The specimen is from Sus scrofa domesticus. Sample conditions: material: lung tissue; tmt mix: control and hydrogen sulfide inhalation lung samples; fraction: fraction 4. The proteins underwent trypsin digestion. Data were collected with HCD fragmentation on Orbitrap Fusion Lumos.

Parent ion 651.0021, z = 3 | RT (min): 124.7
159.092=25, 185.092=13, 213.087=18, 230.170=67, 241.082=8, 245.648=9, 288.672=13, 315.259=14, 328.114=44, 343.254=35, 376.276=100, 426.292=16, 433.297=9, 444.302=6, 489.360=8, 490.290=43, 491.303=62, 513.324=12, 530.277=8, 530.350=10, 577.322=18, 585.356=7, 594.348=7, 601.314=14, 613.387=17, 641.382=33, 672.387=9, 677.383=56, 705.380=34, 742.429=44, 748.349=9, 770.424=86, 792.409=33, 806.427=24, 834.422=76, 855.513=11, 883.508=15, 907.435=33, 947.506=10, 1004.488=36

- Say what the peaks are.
  376.276 y1, 491.303 y2, 677.383 y3, 792.409 y4, 907.435 y5, 1004.488 y6, 343.254 b1, 490.290 b2, 577.322 b3, 705.380 b4, 834.422 b5, 947.506 b6, 426.292 b2-CH4SO, 513.324 b3-CH4SO, 641.382 b4-CH4SO, 770.424 b5-CH4SO, 883.508 b6-CH4SO, 315.259 a1, 806.427 a5, 185.092 internal-PD-CO, 213.087 internal-PD, 328.114 internal-PDD, 159.092 Imm-W, 230.170 tag ion

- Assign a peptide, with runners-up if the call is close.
  1. (tmt)-LM(ox)SQELPDDWDK(tmt), probability 0.99